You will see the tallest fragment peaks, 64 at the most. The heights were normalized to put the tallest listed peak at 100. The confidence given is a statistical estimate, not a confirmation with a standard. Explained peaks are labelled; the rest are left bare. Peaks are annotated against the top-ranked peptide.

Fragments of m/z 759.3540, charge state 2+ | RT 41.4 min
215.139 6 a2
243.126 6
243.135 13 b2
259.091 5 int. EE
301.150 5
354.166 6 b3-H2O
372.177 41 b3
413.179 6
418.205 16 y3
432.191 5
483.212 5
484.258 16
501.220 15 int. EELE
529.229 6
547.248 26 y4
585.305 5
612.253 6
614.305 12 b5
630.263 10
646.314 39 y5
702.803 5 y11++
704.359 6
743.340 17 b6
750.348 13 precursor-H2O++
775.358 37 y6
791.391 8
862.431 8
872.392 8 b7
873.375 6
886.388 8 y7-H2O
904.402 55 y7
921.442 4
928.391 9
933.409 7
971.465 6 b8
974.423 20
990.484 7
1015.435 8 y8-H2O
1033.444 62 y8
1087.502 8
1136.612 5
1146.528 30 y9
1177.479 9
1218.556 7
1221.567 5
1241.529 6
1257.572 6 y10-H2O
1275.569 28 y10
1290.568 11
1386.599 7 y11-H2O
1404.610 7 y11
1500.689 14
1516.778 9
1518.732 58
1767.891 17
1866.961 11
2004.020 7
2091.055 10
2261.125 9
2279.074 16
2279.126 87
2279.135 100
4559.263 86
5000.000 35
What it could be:
1. IEELEEEVENER 0.99
Formula: C62H100N16O28; Mass error: +2.7 ppm; Explained intensity: 42%

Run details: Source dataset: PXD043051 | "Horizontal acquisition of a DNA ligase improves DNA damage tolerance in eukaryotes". The sample originates from Adineta vaga. Protein cleavage by trypsin. MS instrument: timsTOF Pro.